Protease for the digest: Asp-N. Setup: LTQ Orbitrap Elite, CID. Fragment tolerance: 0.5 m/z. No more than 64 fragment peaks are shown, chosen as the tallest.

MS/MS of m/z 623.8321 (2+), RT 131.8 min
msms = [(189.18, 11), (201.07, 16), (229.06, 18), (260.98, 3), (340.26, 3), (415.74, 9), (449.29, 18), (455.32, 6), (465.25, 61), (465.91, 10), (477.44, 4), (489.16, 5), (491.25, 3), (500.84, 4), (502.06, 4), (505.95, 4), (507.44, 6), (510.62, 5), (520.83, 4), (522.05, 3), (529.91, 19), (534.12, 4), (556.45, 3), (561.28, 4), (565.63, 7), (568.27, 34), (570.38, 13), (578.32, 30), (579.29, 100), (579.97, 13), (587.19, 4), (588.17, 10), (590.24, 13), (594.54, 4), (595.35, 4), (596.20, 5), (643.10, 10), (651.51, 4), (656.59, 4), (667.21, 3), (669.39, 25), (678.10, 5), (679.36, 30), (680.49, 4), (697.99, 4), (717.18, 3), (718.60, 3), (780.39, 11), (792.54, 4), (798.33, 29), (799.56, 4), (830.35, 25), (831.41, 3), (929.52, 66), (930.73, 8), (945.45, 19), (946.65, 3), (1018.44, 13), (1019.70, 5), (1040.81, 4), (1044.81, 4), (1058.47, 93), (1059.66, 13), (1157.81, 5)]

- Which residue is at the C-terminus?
  A = alanine.

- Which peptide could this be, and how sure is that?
  DIPELTEFIVA (confidence 99%)

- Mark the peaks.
  y2 +VA = 189.18, y4 +FI = 449.29, y5 +E = 578.32, y6 +T = 679.36, y7 +L = 792.54, y9 +PE = 1018.44, b2 +DI = 229.06, b4 +PE = 455.32, b5 +L = 568.27, b6 +T = 669.39, b7 +E = 798.33, b8 +F = 945.45, b9 +I = 1058.47, b7-H2O = 780.39, a2 = 201.07, y6 M+1 = 680.49, b8 M+1 = 946.65, b9 M+1 = 1059.66

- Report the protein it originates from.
  60S ribosomal export protein nmd3 (nmd3, Q09817), residues 315 to 325.